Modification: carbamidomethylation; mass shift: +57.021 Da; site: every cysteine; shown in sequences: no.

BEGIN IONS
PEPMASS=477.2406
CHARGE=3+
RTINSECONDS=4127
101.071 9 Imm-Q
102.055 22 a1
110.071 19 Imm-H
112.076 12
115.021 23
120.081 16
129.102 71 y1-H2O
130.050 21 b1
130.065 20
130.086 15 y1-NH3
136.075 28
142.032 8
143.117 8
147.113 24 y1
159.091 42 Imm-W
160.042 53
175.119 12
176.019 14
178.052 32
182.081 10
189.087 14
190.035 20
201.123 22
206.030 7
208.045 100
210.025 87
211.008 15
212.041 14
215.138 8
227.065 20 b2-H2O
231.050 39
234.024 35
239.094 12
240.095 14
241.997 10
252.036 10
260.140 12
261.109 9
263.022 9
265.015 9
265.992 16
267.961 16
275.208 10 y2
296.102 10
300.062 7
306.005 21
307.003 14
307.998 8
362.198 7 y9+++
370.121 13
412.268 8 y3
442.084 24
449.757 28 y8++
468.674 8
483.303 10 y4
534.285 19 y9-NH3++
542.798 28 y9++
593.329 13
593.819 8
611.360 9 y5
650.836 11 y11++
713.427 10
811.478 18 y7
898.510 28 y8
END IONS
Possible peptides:
1) (ac)-SDTWSSIQAHKK: near certain
Molecular formula: C62H96N18O21; Calculated mass: 1428.6997 Da; Precursor error: +0.2 ppm; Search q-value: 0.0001; Measured neutral mass: 1428.700 Da

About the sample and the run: Species listed for the study: Homo sapiens and Mus musculus. The protease used was trypsin. The spectra were recorded on Q Exactive.